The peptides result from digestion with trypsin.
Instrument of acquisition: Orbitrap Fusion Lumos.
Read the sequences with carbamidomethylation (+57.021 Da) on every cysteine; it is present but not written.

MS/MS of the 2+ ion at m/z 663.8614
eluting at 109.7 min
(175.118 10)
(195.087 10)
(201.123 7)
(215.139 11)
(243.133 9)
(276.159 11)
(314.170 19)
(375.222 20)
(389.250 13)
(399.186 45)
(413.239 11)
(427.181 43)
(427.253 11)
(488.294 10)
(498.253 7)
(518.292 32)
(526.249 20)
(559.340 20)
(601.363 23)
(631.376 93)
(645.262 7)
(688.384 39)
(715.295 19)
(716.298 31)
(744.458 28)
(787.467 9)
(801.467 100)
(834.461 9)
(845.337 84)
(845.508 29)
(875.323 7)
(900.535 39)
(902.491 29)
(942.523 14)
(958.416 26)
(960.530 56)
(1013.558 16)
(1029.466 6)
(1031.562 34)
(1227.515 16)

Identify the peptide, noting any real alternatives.
[Gln->pyro-Glu]-QSDLVLEAIVEK
Confidence: almost certain

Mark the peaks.
* 375.222 = y3
* 559.340 = y5
* 688.384 = y6
* 801.467 = y7
* 900.535 = y8
* 427.181 = b4
* 526.249 = b5
* 399.186 = a4
* 498.253 = a5
* 314.170 = internal LEA
* 413.239 = internal VLEA
* 427.253 = internal LEAI

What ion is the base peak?
m/z 801.467 = y7; the last 7 residues (LEAIVEK), charge 1+.

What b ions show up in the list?
b4 and b5.

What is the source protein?
3-hydroxyacyl-CoA dehydrogenase (g.25892, A0A1B6FJH3, Cuerna arida), residues 107 to 118; the same sequence is also encoded elsewhere (other genes: 1).

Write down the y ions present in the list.
y3, y5, y6, y7 and y8.